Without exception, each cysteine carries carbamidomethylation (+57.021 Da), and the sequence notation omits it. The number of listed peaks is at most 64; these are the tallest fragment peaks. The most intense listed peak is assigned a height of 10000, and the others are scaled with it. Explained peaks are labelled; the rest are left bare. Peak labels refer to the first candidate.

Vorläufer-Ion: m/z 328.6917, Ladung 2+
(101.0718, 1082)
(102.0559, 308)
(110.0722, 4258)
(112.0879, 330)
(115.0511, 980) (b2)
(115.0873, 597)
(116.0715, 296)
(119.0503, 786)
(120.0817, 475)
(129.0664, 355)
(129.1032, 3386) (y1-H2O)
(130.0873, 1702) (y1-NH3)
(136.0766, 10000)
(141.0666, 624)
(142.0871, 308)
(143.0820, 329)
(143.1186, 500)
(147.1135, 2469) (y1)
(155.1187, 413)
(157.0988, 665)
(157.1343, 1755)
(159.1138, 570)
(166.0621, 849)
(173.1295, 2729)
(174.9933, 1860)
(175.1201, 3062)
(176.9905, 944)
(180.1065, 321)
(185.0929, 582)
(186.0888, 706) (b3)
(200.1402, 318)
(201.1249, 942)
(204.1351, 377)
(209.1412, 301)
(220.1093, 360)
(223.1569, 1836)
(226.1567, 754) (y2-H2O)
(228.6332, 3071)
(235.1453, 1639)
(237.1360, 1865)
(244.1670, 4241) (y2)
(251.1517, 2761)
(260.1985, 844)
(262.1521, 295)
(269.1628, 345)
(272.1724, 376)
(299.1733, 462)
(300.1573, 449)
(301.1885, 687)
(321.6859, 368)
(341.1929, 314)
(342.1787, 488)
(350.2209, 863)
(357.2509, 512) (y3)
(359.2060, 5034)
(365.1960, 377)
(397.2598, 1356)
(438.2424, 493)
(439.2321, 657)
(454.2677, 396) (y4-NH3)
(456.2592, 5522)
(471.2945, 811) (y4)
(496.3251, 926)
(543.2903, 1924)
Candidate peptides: {"GGANLPK": "highly likely, 90%"}
Theoretical neutral mass: 655.3653 Da
Explained intensity: 19%
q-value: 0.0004
Protein match: FK506-binding protein 1 (RBP1, P28870)
Protein's organism: Candida albicans
Neutral mass: 655.369 Da
Order taken from the database: none

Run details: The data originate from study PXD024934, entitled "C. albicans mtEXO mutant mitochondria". In terms of species, the sample is from Candida albicans. Conditions of this sample: material: isolated mitochondria; extract: FASP trypsin digest. Protease for the digest: trypsin. Note that the data were acquired on LTQ Orbitrap Elite with HCD fragmentation.